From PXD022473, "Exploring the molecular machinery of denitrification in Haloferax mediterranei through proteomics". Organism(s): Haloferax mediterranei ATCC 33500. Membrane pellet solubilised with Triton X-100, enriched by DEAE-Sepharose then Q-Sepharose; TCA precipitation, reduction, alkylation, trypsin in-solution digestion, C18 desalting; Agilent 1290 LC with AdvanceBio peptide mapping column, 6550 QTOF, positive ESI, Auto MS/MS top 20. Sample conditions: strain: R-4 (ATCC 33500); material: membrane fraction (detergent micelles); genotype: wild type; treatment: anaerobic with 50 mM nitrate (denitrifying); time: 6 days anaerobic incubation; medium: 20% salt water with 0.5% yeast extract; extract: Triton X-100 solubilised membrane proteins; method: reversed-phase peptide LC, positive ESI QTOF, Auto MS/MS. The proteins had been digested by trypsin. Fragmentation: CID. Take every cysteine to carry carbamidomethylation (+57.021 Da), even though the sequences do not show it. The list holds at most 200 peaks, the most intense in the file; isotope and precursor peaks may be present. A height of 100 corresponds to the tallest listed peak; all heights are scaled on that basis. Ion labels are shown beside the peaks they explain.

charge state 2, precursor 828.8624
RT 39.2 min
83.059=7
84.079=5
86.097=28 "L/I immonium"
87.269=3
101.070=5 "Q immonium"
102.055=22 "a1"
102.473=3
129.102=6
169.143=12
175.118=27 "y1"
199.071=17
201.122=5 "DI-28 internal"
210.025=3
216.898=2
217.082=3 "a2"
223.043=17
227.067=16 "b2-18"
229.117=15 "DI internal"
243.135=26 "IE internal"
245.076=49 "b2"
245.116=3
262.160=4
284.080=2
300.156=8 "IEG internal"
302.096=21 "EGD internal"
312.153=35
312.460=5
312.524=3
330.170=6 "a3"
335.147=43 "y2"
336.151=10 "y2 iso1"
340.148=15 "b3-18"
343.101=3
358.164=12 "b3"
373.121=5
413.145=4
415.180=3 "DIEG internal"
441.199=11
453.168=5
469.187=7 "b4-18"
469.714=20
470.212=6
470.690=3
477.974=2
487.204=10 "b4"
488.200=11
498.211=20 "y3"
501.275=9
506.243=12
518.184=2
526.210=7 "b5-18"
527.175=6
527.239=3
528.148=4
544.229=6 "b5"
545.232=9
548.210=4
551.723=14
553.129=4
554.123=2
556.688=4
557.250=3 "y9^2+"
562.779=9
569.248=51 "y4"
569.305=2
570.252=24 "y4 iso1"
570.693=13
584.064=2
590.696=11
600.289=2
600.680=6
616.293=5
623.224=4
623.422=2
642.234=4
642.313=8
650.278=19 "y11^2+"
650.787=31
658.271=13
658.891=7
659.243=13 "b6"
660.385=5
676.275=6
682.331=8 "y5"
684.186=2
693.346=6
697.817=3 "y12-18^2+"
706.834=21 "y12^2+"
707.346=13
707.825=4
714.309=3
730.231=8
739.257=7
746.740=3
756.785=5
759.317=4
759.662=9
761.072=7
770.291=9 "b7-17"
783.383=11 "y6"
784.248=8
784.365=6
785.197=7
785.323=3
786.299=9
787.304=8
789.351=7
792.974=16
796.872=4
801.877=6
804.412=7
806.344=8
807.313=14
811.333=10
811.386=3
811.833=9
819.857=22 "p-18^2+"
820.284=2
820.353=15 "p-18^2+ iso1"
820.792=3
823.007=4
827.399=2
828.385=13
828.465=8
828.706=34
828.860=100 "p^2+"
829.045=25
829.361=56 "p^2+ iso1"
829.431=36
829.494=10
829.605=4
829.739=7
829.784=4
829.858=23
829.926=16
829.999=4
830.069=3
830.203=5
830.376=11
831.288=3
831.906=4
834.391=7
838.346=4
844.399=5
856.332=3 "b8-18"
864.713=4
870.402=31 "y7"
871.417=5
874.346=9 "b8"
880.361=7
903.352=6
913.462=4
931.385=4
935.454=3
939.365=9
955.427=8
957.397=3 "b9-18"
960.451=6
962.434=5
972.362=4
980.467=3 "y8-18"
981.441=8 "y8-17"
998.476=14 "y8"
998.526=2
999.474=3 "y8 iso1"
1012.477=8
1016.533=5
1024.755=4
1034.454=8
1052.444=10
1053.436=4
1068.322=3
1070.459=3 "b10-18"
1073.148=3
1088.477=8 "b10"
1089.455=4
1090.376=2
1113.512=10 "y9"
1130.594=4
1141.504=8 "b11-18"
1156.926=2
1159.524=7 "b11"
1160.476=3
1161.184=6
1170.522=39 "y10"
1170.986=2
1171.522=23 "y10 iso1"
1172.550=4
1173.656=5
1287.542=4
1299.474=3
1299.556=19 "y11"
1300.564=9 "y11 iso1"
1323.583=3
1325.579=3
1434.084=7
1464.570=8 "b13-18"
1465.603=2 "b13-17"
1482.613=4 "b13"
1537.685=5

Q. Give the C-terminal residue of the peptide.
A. Arginine (R).

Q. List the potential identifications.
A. EDIEGDQSTIAYCR, probability 99%

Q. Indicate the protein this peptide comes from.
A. Sulfurtransferase (C439_10270, M0J1Z1), residues 240 to 253; it is shared, with other genes numbering 1.

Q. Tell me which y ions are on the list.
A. y1, y2, y3, y4, y5, y6, y7, y8, y9, y10, y11 and y12.

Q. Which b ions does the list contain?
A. b2, b3, b4, b5, b6, b8, b10, b11 and b13.